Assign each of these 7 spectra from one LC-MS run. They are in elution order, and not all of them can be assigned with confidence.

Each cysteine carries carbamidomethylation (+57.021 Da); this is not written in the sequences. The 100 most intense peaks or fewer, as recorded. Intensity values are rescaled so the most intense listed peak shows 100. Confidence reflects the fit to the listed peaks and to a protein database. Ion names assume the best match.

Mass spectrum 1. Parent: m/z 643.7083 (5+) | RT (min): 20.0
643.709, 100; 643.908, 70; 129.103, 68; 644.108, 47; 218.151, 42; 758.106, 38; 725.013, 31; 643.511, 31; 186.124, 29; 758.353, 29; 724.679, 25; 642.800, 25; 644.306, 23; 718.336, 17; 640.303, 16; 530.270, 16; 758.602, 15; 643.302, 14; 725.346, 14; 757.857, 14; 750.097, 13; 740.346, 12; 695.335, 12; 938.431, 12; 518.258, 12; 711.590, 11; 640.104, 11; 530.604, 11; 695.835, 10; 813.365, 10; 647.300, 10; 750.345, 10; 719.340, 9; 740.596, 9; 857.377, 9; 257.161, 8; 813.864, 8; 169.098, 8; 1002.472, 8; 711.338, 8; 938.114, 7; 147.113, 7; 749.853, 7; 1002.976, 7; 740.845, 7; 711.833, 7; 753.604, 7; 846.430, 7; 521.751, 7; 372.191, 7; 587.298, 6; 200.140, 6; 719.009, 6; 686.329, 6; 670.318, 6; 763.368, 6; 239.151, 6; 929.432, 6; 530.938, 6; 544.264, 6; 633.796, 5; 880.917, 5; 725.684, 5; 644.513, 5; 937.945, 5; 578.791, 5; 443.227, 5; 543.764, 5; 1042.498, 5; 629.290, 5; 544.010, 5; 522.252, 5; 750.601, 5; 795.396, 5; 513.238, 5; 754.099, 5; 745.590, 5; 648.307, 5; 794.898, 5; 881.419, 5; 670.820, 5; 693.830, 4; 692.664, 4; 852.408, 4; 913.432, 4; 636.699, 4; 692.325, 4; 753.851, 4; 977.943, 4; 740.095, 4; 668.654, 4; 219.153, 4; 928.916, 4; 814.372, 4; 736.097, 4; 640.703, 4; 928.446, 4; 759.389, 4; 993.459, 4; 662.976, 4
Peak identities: 129.103 -> y1-H2O; 147.113 -> y1; 169.098 -> b2-NH3; 186.124 -> b2; 200.140 -> y2-H2O; 218.151 -> y2; 219.153 -> y2 iso1; 239.151 -> b3-H2O; 257.161 -> b3; 372.191 -> b4; 443.227 -> b5; 513.238 -> b11-NH3^2; 518.258 -> y6; 521.751 -> b11^2; 522.252 -> b11^2 iso1; 530.270 -> y16^3; 530.604 -> y16^3 iso1; 530.938 -> y16^3 iso2; 578.791 -> y12-NH3^2; 587.298 -> y12^2; 629.290 -> y7-H2O; 640.104 -> precursor-NH3^5; 640.303 -> precursor-NH3^5 iso1; 643.511 -> precursor^5; 643.709 -> precursor^5 iso1; 643.908 -> precursor^5 iso2; 644.108 -> precursor^5 iso3; 647.300 -> y7; 648.307 -> y7 iso1; 668.654 -> y20^3; 670.318 -> b14^2; 670.820 -> b14^2 iso1; 686.329 -> y14-H2O^2; 692.325 -> y21^3; 692.664 -> y21^3 iso1; 695.335 -> y14^2; 695.835 -> y14^2 iso1; 718.336 -> y8; 719.340 -> y8 iso1; 724.679 -> y22^3; 725.013 -> y22^3 iso1; 725.346 -> y22^3 iso2; 725.684 -> y22^3 iso3; 759.389 -> y15^2; 794.898 -> y16^2; 795.396 -> y16^2 iso1; 813.365 -> b17^2; 813.864 -> b17^2 iso1; 814.372 -> b17^2 iso2; 846.430 -> y9; 852.408 -> y17^2; 880.917 -> y18^2; 881.419 -> y18^2 iso1; 928.446 -> b10; 929.432 -> y19-NH3^2; 937.945 -> y19^2; 993.459 -> y20-H2O^2; 1002.472 -> y20^2; 1002.976 -> y20^2 iso1; 1042.498 -> b11
Rank 1: GKADAGKEGNNPAENGDAKTDQAQKAEGAGDAK isolated at M+1
Chance of being right: 90%
Chemical formula: C128H209N43O54; Matched intensity: 69%; Bonds covered: 21 of 32

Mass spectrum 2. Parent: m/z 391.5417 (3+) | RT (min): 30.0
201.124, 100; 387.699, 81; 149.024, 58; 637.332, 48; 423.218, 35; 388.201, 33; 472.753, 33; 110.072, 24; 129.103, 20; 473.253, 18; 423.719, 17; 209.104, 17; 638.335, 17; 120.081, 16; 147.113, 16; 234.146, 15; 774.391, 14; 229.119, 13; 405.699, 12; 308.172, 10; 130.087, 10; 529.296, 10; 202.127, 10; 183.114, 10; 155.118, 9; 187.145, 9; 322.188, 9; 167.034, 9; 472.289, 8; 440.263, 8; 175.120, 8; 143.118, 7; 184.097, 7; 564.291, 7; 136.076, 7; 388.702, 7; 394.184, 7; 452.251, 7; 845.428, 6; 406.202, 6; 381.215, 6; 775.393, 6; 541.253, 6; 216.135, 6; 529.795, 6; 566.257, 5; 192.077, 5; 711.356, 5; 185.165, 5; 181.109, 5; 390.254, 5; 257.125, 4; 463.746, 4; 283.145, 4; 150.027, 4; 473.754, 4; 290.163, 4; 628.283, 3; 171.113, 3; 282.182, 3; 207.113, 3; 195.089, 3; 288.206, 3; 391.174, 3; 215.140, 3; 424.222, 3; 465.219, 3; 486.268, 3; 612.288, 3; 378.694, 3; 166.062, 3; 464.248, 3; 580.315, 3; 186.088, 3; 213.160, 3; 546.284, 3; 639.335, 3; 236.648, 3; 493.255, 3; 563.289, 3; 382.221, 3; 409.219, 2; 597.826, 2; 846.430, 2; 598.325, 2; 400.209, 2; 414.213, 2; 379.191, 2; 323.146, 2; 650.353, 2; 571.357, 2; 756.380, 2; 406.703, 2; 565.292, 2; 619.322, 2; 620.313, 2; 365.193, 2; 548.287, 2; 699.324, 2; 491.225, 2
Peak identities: 110.072 -> imm. H; 120.081 -> imm. F; 129.103 -> y1-H2O; 130.087 -> y1-NH3; 143.118 -> int(VA-CO); 147.113 -> y1; 171.113 -> int(VA); 181.109 -> int(AH-CO); 185.165 -> int(LV-CO); 186.088 -> int(GQ); 195.089 -> int(HG); 201.124 -> a2; 202.127 -> a2 iso1; 209.104 -> int(AH); 213.160 -> int(LV); 216.135 -> y2-H2O; 229.119 -> b2; 234.146 -> y2; 257.125 -> int(GQA); 308.172 -> int(VAH); 323.146 -> int(HGQ); 365.193 -> int(VAHG); 378.694 -> y7-H2O^2; 381.215 -> y3; 382.221 -> y3 iso1; 387.699 -> y7^2; 388.201 -> y7^2 iso1; 388.702 -> y7^2 iso2; 394.184 -> int(AHGQ); 414.213 -> y8-H2O^2; 423.218 -> y8^2; 423.719 -> y8^2 iso1; 424.222 -> y8^2 iso2; 452.251 -> y4; 463.746 -> y9-H2O^2; 464.248 -> y9-H2O^2 iso1; 472.753 -> y9^2; 473.253 -> y9^2 iso1; 473.754 -> y9^2 iso2; 529.296 -> y10^2; 529.795 -> y10^2 iso1; 563.289 -> y5-NH3; 580.315 -> y5; 619.322 -> y6-H2O; 637.332 -> y6; 638.335 -> y6 iso1; 639.335 -> y6 iso2; 756.380 -> y7-H2O; 774.391 -> y7; 775.393 -> y7 iso1; 845.428 -> y8; 846.430 -> y8 iso1
Rank 1: N[+0.9840]LVAHGQAFSK
Chance of being right: 99%
Chemical formula: C52H81N15O16; Matched intensity: 72%; Bonds covered: 10 of 10

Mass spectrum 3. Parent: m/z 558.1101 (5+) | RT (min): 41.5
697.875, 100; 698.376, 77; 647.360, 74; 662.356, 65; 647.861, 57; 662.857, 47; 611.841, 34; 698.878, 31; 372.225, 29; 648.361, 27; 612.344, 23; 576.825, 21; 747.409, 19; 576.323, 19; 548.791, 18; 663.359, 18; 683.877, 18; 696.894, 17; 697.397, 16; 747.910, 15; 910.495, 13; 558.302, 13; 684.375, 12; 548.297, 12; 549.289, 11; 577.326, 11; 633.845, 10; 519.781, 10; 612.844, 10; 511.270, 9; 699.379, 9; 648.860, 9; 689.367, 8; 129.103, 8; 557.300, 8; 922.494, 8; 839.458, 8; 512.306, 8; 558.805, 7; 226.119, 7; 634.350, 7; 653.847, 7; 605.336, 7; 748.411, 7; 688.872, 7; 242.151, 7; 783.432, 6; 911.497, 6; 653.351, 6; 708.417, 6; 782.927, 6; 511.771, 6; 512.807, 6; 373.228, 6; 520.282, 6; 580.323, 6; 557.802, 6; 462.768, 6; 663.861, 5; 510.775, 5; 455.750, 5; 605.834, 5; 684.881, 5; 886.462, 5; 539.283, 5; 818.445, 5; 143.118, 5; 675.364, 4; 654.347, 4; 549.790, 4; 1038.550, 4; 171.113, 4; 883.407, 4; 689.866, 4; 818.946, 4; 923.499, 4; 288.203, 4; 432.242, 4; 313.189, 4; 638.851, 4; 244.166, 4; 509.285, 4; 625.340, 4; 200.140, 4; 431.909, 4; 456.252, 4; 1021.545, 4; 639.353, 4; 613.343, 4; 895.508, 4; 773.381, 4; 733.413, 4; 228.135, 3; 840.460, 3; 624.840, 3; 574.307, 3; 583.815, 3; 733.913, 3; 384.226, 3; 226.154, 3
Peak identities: 129.103 -> y1-H2O; 143.118 -> int(AV-CO); 171.113 -> int(AV); 200.140 -> int(KA); 226.119 -> int(PQ); 226.154 -> b2; 228.135 -> int(GAV); 242.151 -> int(LQ); 313.189 -> a3; 372.225 -> y3; 373.228 -> y3 iso1; 384.226 -> int(AALQ); 431.909 -> y12^3; 432.242 -> y12^3 iso1; 455.750 -> y8^2; 456.252 -> y8^2 iso1; 462.768 -> b8^2; 509.285 -> y4; 511.270 -> y9-NH3^2; 511.771 -> y9-NH3^2 iso1; 512.306 -> b9^2; 512.807 -> b9^2 iso1; 519.781 -> y9^2; 520.282 -> y9^2 iso1; 576.323 -> y10^2; 576.825 -> b10^2; 577.326 -> b10^2 iso1; 580.323 -> y5; 605.336 -> b11^2; 605.834 -> b11^2 iso1; 611.841 -> y11^2; 612.344 -> y11^2 iso1; 612.844 -> y11^2 iso2; 613.343 -> y11^2 iso3; 624.840 -> b12-H2O^2; 625.340 -> b12-H2O^2 iso1; 633.845 -> b12^2; 634.350 -> b12^2 iso1; 638.851 -> y12-NH3^2; 639.353 -> y12-NH3^2 iso1; 647.360 -> y12^2; 647.861 -> y12^2 iso1; 648.361 -> y12^2 iso2; 648.860 -> y12^2 iso3; 653.351 -> b13-H2O^2; 653.847 -> b13-NH3^2; 654.347 -> b13-NH3^2 iso1; 662.356 -> b13^2; 662.857 -> b13^2 iso1; 663.359 -> b13^2 iso2; 663.861 -> b13^2 iso3; 688.872 -> b14-H2O^2; 689.367 -> b14-NH3^2; 689.866 -> b14-NH3^2 iso1; 696.894 -> y13^2; 697.397 -> y13^2 iso1; 697.875 -> b14^2; 698.376 -> b14^2 iso1; 698.878 -> b14^2 iso2; 699.379 -> b14^2 iso3; 708.417 -> y6; 747.409 -> b15^2; 747.910 -> b15^2 iso1; 748.411 -> b15^2 iso2; 782.927 -> b16^2; 783.432 -> b16^2 iso1; 818.445 -> b17^2; 818.946 -> b17^2 iso1; 839.458 -> y7; 840.460 -> y7 iso1; 910.495 -> y8; 911.497 -> y8 iso1; 1038.550 -> y9
Rank 1: KPDNSRIIVEGGGAVAALQAMKAHPQK
Chance of being right: 99%
Chemical formula: C120H204N38O36S; Matched intensity: 85%; Bonds covered: 18 of 26

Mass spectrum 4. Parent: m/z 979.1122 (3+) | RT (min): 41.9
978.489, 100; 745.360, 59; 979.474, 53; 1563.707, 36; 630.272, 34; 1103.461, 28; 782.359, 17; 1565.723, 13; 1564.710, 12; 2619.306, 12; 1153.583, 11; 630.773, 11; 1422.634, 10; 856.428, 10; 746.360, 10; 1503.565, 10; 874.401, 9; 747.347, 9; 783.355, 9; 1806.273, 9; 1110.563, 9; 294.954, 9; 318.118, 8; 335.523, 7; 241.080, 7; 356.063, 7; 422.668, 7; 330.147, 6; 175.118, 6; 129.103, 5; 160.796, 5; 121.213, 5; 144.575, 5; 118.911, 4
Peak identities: 129.103 -> y1-H2O; 630.272 -> b10^2; 630.773 -> b10^2 iso1; 745.360 -> y7; 746.360 -> y7 iso1; 782.359 -> y14^2; 874.401 -> y8; 1103.461 -> y10; 1563.707 -> y14; 1564.710 -> y14 iso1; 1565.723 -> y14 iso2
Rank 1: [+42.0106]-MNQTDKNQQEIPSYLNDEPPEGSMK
Chance of being right: 60%
Other candidates: none of these - 40%

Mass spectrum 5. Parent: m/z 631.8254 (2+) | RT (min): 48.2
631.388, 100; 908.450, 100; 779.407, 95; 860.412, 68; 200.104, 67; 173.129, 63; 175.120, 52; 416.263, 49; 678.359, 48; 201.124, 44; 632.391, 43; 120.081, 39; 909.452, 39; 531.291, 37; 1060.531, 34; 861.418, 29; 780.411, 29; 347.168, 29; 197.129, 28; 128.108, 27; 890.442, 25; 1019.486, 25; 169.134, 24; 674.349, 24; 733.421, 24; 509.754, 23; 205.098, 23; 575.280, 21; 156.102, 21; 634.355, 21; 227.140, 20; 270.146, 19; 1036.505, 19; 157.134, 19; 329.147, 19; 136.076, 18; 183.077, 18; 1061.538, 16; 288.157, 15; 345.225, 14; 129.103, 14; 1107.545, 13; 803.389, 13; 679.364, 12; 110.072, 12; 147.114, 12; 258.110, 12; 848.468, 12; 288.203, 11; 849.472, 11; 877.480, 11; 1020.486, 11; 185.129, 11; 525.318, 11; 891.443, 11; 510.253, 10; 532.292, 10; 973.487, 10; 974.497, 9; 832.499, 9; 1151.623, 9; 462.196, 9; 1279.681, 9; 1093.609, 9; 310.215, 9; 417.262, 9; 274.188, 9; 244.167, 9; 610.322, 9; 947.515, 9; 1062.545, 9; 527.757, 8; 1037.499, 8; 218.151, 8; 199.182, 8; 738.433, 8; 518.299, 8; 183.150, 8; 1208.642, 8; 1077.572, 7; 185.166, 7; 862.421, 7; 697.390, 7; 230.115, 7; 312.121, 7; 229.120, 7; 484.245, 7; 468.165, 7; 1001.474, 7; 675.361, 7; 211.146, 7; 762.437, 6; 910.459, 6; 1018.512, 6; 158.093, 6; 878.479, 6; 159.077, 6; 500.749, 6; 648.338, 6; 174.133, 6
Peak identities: 120.081 -> imm. F; 128.108 -> a1; 156.102 -> b1; 158.093 -> y1-NH3; 175.120 -> y1; 227.140 -> b2; 258.110 -> int(DAA); 274.188 -> y2; 329.147 -> int(AQE); 345.225 -> y3; 416.263 -> y4; 417.262 -> y4 iso1; 484.245 -> b4; 509.754 -> y9-H2O^2; 510.253 -> y9-H2O^2 iso1; 531.291 -> y5; 532.292 -> y5 iso1; 678.359 -> y6; 679.364 -> y6 iso1; 779.407 -> y7; 780.411 -> y7 iso1; 890.442 -> y8-H2O; 891.443 -> y8-H2O iso1; 908.450 -> y8; 909.452 -> y8 iso1; 910.459 -> y8 iso2; 1019.486 -> y9-NH3; 1020.486 -> y9-NH3 iso1; 1036.505 -> y9; 1037.499 -> y9 iso1; 1107.545 -> y10
Rank 1: [+42.0106]-IAQETFDAAVR
Chance of being right: 99%
Chemical formula: C55H87N15O19; Matched intensity: 41%; Bonds covered: 10 of 10

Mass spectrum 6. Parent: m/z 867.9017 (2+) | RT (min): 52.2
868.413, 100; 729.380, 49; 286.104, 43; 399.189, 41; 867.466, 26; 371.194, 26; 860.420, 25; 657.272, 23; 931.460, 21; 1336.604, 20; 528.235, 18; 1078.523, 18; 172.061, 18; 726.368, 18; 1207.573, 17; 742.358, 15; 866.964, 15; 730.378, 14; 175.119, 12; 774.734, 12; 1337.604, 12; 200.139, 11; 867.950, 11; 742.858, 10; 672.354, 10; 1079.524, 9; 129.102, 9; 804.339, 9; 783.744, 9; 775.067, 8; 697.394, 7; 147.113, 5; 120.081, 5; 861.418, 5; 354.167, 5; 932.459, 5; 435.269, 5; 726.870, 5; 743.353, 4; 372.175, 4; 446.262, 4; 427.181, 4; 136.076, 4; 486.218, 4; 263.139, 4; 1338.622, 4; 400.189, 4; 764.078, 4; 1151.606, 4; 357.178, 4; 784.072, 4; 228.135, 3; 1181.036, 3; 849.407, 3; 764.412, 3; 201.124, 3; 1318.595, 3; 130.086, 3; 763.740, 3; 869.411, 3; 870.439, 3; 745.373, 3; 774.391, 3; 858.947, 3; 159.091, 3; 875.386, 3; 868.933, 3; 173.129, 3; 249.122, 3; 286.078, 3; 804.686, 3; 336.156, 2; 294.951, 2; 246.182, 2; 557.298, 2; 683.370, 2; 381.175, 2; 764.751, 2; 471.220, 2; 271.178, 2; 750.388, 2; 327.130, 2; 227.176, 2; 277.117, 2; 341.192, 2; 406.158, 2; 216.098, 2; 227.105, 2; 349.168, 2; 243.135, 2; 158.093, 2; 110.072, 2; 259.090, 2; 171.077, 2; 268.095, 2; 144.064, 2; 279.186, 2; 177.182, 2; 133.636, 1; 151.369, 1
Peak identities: 120.081 -> imm. F; 129.102 -> y1-H2O; 130.086 -> y1-NH3; 144.064 -> a1; 147.113 -> y1; 172.061 -> b1; 200.139 -> int(NI-CO); 227.105 -> int(PE); 228.135 -> int(NI); 243.135 -> int(IE); 246.182 -> y2; 249.122 -> int(EF-CO); 268.095 -> b2-H2O; 277.117 -> int(EF); 286.104 -> b2; 354.167 -> int(IEE-H2O); 357.178 -> int(NIE); 371.194 -> a3; 372.175 -> int(IEE); 381.175 -> b3-H2O; 399.189 -> b3; 400.189 -> b3 iso1; 427.181 -> int(PEEA); 446.262 -> y4; 486.218 -> int(NIEE); 528.235 -> b4; 557.298 -> y5-H2O; 657.272 -> b5; 672.354 -> y6; 729.380 -> y7; 730.378 -> y7 iso1; 804.339 -> b6; 860.420 -> y8; 861.418 -> y8 iso1; 875.386 -> b7; 931.460 -> y9; 932.459 -> y9 iso1; 1078.523 -> y10; 1079.524 -> y10 iso1; 1207.573 -> y11; 1318.595 -> y12-H2O; 1336.604 -> y12; 1337.604 -> y12 iso1
Rank 1: [+42.0106]-ENIEEFAMGPEEAVK
Chance of being right: 99%
Chemical formula: C75H115N17O28S; Matched intensity: 56%; Bonds covered: 12 of 14

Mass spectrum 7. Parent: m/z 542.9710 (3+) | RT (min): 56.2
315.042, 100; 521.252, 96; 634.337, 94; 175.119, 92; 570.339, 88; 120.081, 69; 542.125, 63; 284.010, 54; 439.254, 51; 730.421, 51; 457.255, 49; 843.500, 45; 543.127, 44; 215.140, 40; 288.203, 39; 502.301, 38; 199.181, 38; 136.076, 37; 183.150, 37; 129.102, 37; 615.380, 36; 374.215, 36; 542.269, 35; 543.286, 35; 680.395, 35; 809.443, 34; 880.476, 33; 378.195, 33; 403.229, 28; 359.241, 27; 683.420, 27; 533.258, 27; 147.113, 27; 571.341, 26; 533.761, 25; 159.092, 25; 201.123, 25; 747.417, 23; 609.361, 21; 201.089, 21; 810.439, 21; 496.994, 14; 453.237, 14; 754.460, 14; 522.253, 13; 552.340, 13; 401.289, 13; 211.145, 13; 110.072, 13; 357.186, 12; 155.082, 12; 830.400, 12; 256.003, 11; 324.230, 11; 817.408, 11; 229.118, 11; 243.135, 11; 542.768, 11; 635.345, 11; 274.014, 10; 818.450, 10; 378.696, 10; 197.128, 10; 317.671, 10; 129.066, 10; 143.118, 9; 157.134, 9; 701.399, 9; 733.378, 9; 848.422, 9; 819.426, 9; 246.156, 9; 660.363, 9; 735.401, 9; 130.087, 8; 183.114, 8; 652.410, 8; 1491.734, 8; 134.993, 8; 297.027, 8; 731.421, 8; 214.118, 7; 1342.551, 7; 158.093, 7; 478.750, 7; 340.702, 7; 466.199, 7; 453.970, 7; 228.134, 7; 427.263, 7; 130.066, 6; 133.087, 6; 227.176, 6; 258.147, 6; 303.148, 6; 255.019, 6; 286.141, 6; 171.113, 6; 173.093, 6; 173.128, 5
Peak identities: 158.093 -> y1-NH3; 175.119 -> y1; 183.150 -> a2; 211.145 -> b2; 246.156 -> y2; 286.141 -> int(DLG); 317.671 -> y5^2; 324.230 -> b3; 357.186 -> y3-NH3; 374.215 -> y3; 439.254 -> b4; 457.255 -> y4-CH4SO; 521.252 -> y4; 522.253 -> y4 iso1; 552.340 -> b5; 570.339 -> y5-CH4SO; 571.341 -> y5-CH4SO iso1; 609.361 -> b6; 634.337 -> y5; 635.345 -> y5 iso1; 680.395 -> b7; 683.420 -> y6-CH4SO; 747.417 -> y6; 754.460 -> y7-CH4SO; 809.443 -> b8; 810.439 -> b8 iso1; 818.450 -> y7; 880.476 -> b9
Rank 1: PILDLGAEALIM[+15.9949]QAR
Chance of being right: 99%
Chemical formula: C71H123N19O22S; Matched intensity: 39%; Bonds covered: 13 of 14

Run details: The sample comes from Homo sapiens. Protease used: trypsin. Peptide fragmentation: HCD.